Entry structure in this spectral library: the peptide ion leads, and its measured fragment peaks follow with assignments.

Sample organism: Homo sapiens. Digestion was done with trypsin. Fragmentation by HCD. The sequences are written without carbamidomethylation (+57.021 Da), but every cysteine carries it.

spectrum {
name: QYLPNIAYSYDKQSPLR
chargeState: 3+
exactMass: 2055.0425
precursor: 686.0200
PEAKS
826.423 100.0 (y(14) 2+)
136.075 90.7 (Y immonium)
212.103 84.3 (internal PN)
129.102 63.1
110.071 59.2
264.134 50.3 (a(2))
1093.565 49.3 (y(9))
325.187 45.9 (internal LPN)
1256.625 44.3 (y(10))
274.118 40.0 (b(2)-H2O)
292.129 39.6 (b(2))
247.107 38.1
664.334 35.7 (y(11) 2+)
1327.661 34.6 (y(11))
680.016 34.1 (precursor-H2O 3+)
246.123 31.2
175.119 30.3 (y(1))
728.441 29.2 (y(6))
101.071 28.3 (a(1))
600.350 27.8 (y(5))
710.455 27.7
120.081 27.6
472.287 27.5 (y(4))
628.816 26.2 (y(10) 2+)
720.876 25.2 (y(12) 2+)
396.223 25.0 (internal PNIA)
481.281 24.8
405.212 24.7 (b(3))
882.967 24.5 (y(15) 2+)
777.897 23.5 (y(13) 2+)
1095.552 22.9
843.469 22.8 (y(7))
551.285 22.3 (y(14) 3+)
598.296 21.0 (b(5)-H2O)
424.262 20.4
387.203 19.9 (b(3)-H2O)
1006.528 19.5 (y(8))
185.165 18.4
147.112 17.7
547.287 16.3 (y(9) 2+)
228.134 16.1 (y(4)-NH3 2+)
782.419 13.7 (b(7)-H2O)
130.065 13.7
385.256 13.7 (y(3))
130.086 13.5
581.290 13.5
213.160 12.5
201.123 11.3
817.919 11.3
410.268 10.8
102.055 10.4
200.139 10.2
226.118 9.8
998.509 9.8
184.107 9.7 (internal PN-CO)
755.379 9.5
199.180 9.3
159.091 9.3
927.453 9.0
248.160 8.9
275.099 8.8 (b(2)-NH3)
364.723 8.7 (y(6) 2+)
297.192 8.7
711.365 8.5
}
How sure: high

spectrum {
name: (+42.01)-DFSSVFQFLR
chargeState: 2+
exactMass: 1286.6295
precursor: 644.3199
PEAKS
983.523 100.0 (y(8))
277.116 79.6 (a(2))
710.393 75.3 (y(5))
896.491 70.3 (y(7))
809.460 33.0 (y(6))
305.110 27.0 (b(2))
120.080 19.5 (F immonium)
259.106 16.5
563.327 15.3 (y(4))
443.152 15.0
374.133 13.0 (b(3)-H2O)
461.164 10.8 (b(4)-H2O)
947.503 10.2
287.100 8.7 (b(2)-H2O)
175.118 7.8 (y(1))
392.142 7.7 (b(3))
162.090 7.7
435.268 7.4 (y(3))
130.049 6.9 (a(1))
217.095 6.1 (internal FS-H2O)
560.235 5.9 (b(5)-H2O)
235.106 4.5 (internal FS)
288.200 4.3 (y(2))
364.146 4.2 (a(3))
965.512 4.0 (y(8)-H2O)
356.121 3.4
129.101 3.1
173.127 2.7
136.075 2.6
542.206 2.5
128.107 2.4
884.351 2.4
276.132 2.4 (internal FQ)
908.263 2.3
157.133 2.3
207.114 2.3
261.158 2.3 (internal FL)
418.240 2.2 (y(3)-NH3)
689.276 2.2
572.274 2.2
200.731 2.2
425.142 2.1
423.201 2.1 (internal FQF)
333.101 2.1
183.587 2.0
223.830 2.0
746.781 1.9
1175.826 1.9
133.837 1.9
1140.365 1.8
286.660 1.8
561.392 1.8
199.089 1.8
109.976 1.7
165.784 1.7
242.288 1.6
143.532 1.6
110.117 1.5
}
How sure: high